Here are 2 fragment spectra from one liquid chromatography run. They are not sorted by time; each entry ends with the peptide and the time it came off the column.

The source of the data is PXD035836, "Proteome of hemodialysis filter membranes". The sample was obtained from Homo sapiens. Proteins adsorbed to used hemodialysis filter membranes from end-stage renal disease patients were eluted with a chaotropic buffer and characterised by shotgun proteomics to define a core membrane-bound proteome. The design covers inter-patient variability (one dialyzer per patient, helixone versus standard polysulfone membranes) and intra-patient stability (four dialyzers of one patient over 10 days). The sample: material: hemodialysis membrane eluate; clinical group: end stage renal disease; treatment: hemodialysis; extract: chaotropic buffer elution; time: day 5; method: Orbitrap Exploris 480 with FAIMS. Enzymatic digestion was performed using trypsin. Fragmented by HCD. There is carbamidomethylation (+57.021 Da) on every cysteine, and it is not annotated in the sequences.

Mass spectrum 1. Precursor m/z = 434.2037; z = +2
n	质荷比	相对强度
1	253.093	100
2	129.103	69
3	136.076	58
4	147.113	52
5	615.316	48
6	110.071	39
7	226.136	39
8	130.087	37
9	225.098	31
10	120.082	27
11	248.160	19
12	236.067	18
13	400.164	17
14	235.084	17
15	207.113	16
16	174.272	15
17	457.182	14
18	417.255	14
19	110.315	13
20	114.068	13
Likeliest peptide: DHFGYTK
Estimated probability: 99%
Assigned peaks:
- 253.093: b2
- 129.103: y1-H2O
- 136.076: Imm-Y
- 147.113: y1
- 615.316: y5
- 110.071: Imm-H
- 130.087: y1-NH3
- 225.098: a2
- 120.082: Imm-F
- 248.160: y2
- 400.164: b3
- 235.084: b2-H2O
- 457.182: b4
Eluted at 21.5 min

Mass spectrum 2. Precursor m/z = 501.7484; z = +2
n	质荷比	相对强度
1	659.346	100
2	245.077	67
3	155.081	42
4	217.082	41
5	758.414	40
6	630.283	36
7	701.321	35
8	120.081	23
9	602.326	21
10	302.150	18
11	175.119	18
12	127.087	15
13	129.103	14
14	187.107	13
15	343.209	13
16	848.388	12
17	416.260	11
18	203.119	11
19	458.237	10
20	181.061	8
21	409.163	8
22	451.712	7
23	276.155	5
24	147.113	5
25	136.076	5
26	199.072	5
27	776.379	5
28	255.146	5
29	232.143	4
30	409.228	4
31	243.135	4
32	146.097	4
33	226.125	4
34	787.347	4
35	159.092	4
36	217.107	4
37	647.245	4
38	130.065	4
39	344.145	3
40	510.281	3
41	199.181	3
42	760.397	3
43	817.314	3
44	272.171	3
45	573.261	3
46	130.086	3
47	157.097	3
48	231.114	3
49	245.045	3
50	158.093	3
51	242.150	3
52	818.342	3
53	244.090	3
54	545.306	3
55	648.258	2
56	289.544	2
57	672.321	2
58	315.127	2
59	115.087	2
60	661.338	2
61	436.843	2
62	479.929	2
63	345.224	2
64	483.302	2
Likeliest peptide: DEVGGEALGR
Estimated probability: 99%
Assigned peaks:
- 659.346: y7
- 245.077: b2
- 217.082: a2
- 758.414: y8
- 602.326: y6
- 175.119: y1
- 129.103: internal VG-CO
- 416.260: y4
- 232.143: y2
- 344.145: b3
- 157.097: internal VG
- 158.093: y1-NH3
- 242.150: internal ALG
- 545.306: y5
- 315.127: internal GGEA
- 345.224: y3
Eluted at 26.7 min